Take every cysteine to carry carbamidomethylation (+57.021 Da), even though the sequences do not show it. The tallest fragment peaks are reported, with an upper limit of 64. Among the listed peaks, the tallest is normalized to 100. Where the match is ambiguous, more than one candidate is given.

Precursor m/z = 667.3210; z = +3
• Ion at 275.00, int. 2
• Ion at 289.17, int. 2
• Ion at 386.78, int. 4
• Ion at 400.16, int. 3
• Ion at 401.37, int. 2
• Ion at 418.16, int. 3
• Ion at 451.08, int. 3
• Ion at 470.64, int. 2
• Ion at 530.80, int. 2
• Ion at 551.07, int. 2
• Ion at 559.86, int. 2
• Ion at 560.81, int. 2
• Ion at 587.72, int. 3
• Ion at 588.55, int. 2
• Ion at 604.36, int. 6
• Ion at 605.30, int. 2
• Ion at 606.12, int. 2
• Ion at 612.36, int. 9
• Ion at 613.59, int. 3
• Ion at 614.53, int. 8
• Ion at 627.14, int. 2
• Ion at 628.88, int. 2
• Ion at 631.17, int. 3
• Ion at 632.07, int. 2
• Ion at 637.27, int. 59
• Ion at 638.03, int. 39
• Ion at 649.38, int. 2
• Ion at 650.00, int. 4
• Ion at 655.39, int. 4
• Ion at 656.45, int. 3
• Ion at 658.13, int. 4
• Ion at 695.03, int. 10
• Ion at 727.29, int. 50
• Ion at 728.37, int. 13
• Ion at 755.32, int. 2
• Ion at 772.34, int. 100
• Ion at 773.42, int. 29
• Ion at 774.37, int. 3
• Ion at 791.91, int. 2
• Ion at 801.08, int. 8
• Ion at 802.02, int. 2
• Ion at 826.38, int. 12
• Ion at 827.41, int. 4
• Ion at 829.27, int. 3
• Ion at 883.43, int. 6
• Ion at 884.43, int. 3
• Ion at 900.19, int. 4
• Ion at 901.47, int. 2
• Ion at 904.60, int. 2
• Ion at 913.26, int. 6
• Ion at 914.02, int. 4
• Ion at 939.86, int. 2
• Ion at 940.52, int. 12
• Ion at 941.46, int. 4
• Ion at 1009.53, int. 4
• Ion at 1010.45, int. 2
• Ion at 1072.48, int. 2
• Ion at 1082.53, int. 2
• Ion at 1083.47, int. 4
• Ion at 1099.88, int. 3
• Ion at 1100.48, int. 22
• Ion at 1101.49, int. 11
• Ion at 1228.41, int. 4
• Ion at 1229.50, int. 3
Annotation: 418.16: y3 | 604.36: y4 | 772.34: y6 | 530.80: y8(2+) | 587.72: y10(2+) | 637.27: y11(2+) | 695.03: y12(2+) | 801.08: y14(2+) | 612.36: b6 | 727.29: b7 | 826.38: b8 | 940.52: b10 | 1100.48: b11 | 1082.53: b11-H2O | 1083.47: b11-NH3 | 605.30: y4 isotope | 728.37: b7 isotope | 773.42: y6 isotope | 827.41: b8 isotope | 941.46: b10 isotope | 1101.49: b11 isotope
Ranked matches:
  AATRPDDVGGCKPAWNER (99%)
Modifications: only the fixed ones; Elemental formula: C83H130N28O28S; Calculated mass: 1998.9330 Da; Cleavages seen: 9 of 17; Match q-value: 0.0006; Species: Oryza sativa; Stretches of unproven order: A1-R4, P5-D6, P13-A14, N16-R18

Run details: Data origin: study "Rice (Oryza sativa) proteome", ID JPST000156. The biological source of the sample is Oryza sativa. Recorded for this sample: material: undifferentiated cultured cells; extract: tryptic digest; fraction: IEF fraction 4. Proteins were cut into peptides with trypsin. The mass spectrometer used for acquisition was LTQ Orbitrap. Fragment tolerance: 0.5 m/z.